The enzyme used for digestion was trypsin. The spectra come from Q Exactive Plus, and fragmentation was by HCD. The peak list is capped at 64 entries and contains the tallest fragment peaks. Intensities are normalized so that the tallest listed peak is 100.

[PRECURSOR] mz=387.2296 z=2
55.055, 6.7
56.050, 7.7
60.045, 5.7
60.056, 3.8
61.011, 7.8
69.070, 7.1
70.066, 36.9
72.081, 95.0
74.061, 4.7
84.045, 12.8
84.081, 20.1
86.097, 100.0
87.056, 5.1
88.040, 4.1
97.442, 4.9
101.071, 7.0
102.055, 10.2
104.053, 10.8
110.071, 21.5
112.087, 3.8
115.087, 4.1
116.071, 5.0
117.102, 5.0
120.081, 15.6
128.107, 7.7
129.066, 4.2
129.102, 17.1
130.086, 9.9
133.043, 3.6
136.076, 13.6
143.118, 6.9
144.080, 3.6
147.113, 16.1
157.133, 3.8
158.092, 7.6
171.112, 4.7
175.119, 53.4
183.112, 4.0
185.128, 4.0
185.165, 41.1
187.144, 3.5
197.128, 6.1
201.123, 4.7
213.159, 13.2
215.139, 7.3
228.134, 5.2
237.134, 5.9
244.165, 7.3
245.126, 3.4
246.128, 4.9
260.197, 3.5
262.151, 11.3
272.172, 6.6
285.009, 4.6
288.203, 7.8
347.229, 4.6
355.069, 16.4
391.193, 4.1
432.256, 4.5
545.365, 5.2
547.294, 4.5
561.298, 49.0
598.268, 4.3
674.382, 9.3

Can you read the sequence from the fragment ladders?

At charge 2+, a precursor m/z of 387.2296 gives a neutral mass of 772.445 Da.

y series from the C-terminal end, starting value H2O + H+ (19.018):
y1 175.119: +156.101 = R
y2 262.151: +87.032 = S
y3 391.193: +129.042 = E
y5 561.298: +170.105 = a gap consistent with A + V, or G + L/I
y6 674.382: +113.084 = L/I
The last y ion falls 99.07 short of MH+, which corresponds to V

Reading, N- to C-terminus: VL[gap 170.105]ESR (unresolved stretches are given as masses). L = Leu or Ile.

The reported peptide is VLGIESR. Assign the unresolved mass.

170.105: GI, 170.106 by calculation
Total: 772.444 Da calculated, 772.445 Da from the precursor.

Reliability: 0.95
Peak identities: 60.05 [imm S] | 72.08 [imm V] | 84.05 [imm E-H2O] | 86.10 [imm L/I] | 102.06 [imm E] | 112.09 [imm R-NH3] | 143.12 [int(LG-CO)] | 158.09 [y1-NH3] | 171.11 [int(LG)] | 175.12 [y1] | 185.17 [a2] | 213.16 [b2] | 245.13 [y2-NH3] | 262.15 [y2] | 391.19 [y3] | 561.30 [y5] | 674.38 [y6]